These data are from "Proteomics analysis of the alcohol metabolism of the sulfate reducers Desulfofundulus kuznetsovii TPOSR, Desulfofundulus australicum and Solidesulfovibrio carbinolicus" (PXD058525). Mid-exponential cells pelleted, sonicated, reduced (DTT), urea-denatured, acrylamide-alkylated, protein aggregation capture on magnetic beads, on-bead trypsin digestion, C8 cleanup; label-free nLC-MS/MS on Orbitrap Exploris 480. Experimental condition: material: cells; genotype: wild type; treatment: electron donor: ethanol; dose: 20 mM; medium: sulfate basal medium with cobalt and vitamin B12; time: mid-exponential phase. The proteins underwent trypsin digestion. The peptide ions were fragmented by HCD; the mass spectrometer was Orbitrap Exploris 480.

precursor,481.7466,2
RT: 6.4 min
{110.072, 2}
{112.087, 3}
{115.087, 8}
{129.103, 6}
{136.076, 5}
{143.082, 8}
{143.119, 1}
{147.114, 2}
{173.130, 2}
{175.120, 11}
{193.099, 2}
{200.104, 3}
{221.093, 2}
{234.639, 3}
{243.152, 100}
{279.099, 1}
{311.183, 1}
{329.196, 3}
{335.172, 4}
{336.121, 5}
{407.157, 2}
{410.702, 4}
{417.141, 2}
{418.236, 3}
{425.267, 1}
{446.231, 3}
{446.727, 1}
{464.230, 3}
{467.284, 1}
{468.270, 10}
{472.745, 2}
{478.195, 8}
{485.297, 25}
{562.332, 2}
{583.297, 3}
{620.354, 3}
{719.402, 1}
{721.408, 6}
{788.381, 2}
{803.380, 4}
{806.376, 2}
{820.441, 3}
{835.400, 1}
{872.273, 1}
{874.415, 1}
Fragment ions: 175.12: y(1) +R, 485.30: y(4) +PGR, 243.15: y(4)++, 446.23: y(8)++, 143.08: b(2) +AA, 200.10: b(3) +G, 478.20: b(5) +YD, 467.28: y(4)-H2O, 468.27: y(4)-NH3, 234.64: y(4)-NH3++, 583.30: y(5)-NH3, 803.38: y(7)-NH3, 874.42: y(8)-NH3, 115.09: a(2), 472.75: precursor-H2O++, 193.10: GY-CO internal, 221.09: GY internal, 279.10: YD internal, 311.18: PGR internal, 336.12: GYD internal, 407.16: AGYD internal, 112.09: imm(R-NH3), 136.08: imm(Y)
Interpretation: AAGYDPGRR
Match probability: 0.98
Modified residues: none
Calculated monoisotopic mass: 961.4730 Da
Intensity explained: 80%
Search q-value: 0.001
Source protein: Alpha-1,4 glucan phosphorylase (C3Y92_00230, A0A4V0YQB8)
Precursor neutral mass: 961.479 Da